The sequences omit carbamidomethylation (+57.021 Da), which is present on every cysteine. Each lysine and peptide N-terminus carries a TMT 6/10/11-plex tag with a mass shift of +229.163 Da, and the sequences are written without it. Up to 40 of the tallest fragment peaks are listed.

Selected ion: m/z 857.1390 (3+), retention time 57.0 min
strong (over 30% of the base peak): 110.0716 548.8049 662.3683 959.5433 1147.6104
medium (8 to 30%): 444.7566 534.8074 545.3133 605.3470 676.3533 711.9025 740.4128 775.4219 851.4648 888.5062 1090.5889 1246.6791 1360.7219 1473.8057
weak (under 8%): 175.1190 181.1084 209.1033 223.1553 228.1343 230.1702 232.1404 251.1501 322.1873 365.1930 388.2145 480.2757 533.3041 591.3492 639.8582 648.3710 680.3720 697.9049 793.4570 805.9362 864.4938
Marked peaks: 110.0716: H immonium, 548.8049: b8++, 959.5433: b7, 662.3683: b10++, 1147.6104: y11, 605.3470: b9++, 775.4219: b5, 1360.7219: y13, 888.5062: b6, 1090.5889: y10, 711.9025: b11++, 545.3133: b3, 1246.6791: y12, 740.4128: b12++, 676.3533: b4, 1473.8057: y14, 851.4648: prec-NH3+++, 251.1501: HL internal, 864.4938: y8, 181.1084: AH-CO internal, 680.3720: y6, 805.9362: y15++, 365.1930: HLN internal, 209.1033: AH internal, 223.1553: HL-CO internal, 175.1190: y1, 533.3041: y5, 230.1702: cleaved tag, 228.1343: LN internal, 793.4570: y7, 232.1404: y2, 322.1873: LAH internal
Leading candidate: TVDMVLAHLNVGPEALFSTLGR
Confidence: confident, 99%
Chemical formula: C112[13C]4H190N29[15N]O33S; Monoisotopic mass: 2568.3937 Da; Error: +0.6 ppm; Bond coverage: 16 of 21; Source protein: Periplasmic [NiFe] hydrogenase large subunit (DQK91_07035, A0A6P1ZIP9); Location: 392-413; Species: Oceanidesulfovibrio marinus

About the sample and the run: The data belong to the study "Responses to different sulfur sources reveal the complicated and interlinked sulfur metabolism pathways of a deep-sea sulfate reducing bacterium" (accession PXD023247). Sample species: Oceanidesulfovibrio marinus. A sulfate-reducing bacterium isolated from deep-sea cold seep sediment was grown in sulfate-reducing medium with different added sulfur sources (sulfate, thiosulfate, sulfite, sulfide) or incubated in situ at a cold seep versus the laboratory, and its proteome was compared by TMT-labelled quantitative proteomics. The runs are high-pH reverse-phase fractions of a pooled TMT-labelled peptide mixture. Experimental condition: run type: fraction series; strain: CS1; material: cells. Protease for the digest: trypsin. Spectra from Q Exactive Plus, fragmentation method HCD.